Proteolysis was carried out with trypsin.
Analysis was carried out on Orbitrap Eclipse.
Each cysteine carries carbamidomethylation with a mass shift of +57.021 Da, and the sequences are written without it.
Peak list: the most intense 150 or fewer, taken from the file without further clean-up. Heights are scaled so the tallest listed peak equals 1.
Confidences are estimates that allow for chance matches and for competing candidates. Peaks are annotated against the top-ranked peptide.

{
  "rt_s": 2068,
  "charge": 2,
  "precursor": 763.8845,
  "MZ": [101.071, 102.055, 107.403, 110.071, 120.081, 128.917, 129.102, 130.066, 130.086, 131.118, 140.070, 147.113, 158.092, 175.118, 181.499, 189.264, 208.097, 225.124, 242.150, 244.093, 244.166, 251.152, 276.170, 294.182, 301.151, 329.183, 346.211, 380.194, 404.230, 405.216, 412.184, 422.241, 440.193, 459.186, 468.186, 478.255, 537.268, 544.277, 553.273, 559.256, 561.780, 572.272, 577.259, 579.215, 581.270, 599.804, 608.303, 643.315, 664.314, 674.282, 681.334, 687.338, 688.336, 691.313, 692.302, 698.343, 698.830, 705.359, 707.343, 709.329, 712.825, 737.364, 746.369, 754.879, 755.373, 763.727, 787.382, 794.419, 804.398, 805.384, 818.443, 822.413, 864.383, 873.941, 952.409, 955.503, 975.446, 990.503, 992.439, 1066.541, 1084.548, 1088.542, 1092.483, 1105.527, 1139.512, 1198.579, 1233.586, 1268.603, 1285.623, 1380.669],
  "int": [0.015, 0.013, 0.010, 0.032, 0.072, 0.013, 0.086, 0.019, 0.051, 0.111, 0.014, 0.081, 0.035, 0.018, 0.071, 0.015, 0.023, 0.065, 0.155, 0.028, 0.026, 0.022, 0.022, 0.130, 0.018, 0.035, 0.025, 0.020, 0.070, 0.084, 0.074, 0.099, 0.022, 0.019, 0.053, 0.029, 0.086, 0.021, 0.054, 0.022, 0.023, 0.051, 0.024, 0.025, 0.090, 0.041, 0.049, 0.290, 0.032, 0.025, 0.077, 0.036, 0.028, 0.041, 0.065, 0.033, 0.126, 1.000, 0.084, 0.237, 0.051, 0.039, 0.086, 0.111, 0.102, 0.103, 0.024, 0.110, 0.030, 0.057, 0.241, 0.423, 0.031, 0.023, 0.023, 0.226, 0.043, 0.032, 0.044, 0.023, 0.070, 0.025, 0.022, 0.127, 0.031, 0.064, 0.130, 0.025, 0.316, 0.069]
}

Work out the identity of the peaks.
147.11 y1 +K, 294.18 y2 +F, 422.24 y3 +Q, 537.27 y4 +D, 608.30 y5 +A, 705.36 y6 +P, 818.44 y7 +L, 955.50 y8 +H, 478.26 y8^2+, 1084.55 y9 +E, 1198.58 y10 +N, 599.80 y10^2+, 1285.62 y11 +S, 643.32 y11^2+, 707.34 y12^2+ +Q, 242.15 b2 +LQ, 329.18 b3 +S, 572.27 b5 +NE, 709.33 b6 +H, 822.41 b7 +L, 990.50 b9 +PA, 1105.53 b10 +D, 553.27 b10^2+, 1233.59 b11 +Q, 1380.67 b12 +F, 129.10 y1-18, 130.09 y1-17, 276.17 y2-18, 404.23 y3-18, 405.22 y3-17, 1066.54 y9-18, 1268.60 y11-17, 698.34 y12-18^2+, 698.83 y12-17^2+, 225.12 b2-17, 691.31 b6-18, 692.30 b6-17, 804.40 b7-18, 805.38 b7-17, 544.28 a5, 681.33 a6, 794.42 a7, 754.88 prec-18^2+, 244.09 internal-NE, 251.15 internal-HL, 380.19 internal-EHL, 412.18 internal-PADQ, 459.19 internal-QSNE, 468.19 internal-SNEH, 559.26 internal-PADQF, 101.07 Imm-Q, 102.06 Imm-E, 110.07 Imm-H, 120.08 Imm-F

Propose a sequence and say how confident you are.
  LQSNEHLPADQFK [99%]

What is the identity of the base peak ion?
m/z: 705.359 | Ion: y6 | Description: the last 6 residues (PADQFK), charge 1+